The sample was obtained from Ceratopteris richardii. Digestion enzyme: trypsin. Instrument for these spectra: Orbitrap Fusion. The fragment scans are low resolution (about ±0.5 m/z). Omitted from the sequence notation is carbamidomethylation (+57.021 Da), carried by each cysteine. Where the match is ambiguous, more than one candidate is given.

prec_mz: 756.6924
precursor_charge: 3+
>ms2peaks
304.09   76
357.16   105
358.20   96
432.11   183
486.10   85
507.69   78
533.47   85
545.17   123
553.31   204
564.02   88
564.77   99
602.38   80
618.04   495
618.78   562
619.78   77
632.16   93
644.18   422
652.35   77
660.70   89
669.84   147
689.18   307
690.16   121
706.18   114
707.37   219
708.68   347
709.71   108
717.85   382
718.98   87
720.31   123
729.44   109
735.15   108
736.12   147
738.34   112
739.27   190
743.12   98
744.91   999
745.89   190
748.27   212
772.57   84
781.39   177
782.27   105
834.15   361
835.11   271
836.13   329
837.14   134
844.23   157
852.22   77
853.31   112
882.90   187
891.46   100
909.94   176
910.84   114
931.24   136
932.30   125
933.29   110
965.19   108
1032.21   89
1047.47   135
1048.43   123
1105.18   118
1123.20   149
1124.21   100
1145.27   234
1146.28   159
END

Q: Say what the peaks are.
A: 304.09 -> y2 +ER, 432.11 -> y3 +Q, 545.17 -> y4 +L, 632.16 -> y5 +S, 689.18 -> y6 +G, 836.13 -> y7 +M(+15.99), 965.19 -> y8 +E, 1123.20 -> y10 +GT, 618.78 -> y11(2+) +L, 717.85 -> y13(2+) +PT, 486.10 -> b5, 706.18 -> b7 +GY, 834.15 -> b8 +Q, 931.24 -> b9 +P, 1032.21 -> b10 +T, 1145.27 -> b11 +L, 652.35 -> b13(2+) +GT, 1047.47 -> b20(2+), 507.69 -> b10-H2O(2+), 853.31 -> b17-H2O(2+), 909.94 -> b18-H2O(2+), 690.16 -> y6 isotope, 837.14 -> y7 isotope, 1124.21 -> y10 isotope, 1146.28 -> b11 isotope

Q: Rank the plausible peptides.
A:
* MPSAVGYQPTLGTEM(+15.99)GSLQER (prob. 0.99)

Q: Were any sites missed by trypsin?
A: No site was missed.

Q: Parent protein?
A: ATP synthase subunit beta (KP509_09G048700, A0A8T2UAB2), residues 290 to 310; number of other genes with the same peptide: 5.

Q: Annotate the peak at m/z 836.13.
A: m/z 836.13 is assigned as y7, that is, the last 7 residues (MGSLQER), charge 1+.